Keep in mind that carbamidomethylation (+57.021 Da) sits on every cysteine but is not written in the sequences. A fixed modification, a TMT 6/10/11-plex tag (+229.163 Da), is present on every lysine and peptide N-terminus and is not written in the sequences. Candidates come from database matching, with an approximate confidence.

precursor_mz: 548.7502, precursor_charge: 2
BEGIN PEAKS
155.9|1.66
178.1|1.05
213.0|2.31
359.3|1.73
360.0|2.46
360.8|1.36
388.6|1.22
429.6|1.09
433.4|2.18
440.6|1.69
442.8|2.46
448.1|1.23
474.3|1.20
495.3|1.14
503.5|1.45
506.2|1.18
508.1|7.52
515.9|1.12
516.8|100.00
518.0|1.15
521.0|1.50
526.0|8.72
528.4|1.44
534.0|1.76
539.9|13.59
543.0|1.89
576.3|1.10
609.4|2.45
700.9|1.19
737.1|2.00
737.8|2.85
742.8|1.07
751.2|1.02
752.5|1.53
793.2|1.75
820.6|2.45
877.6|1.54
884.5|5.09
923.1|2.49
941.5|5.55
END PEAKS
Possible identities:
  ESYQM[+15.9949]GH (almost certain, 98%)
PTMs: oxidation on M5; Chemical formula: C43[13C]4H70N11[15N]O16S; Theoretical neutral mass: 1095.4858 Da; Precursor mass error: +0.0 ppm; Share of listed intensity explained: 16%; Bond coverage: 4 of 6; Measured neutral mass: 1095.486 Da; Peptide ends: one end was not made by the enzyme; Residues whose order the peaks leave open: E1-Y3
Labelled peaks: 539.9 (precursor-H2O²⁺), 941.5 (b6), 884.5 (b5), 360.0 (y3), 609.4 (b3), 213.0 (y2)

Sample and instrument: Species in the dataset: Homo sapiens and Mus musculus. Recorded for this sample: material: sorted blood reticulocytes; method: TMT multiplexed, SPS-MS3 with FAIMS; fraction: BPRP fraction 06. Enzymatic digestion was performed using trypsin. MS/MS fragmentation: CID. The fragment scans are low resolution (about ±0.5 m/z).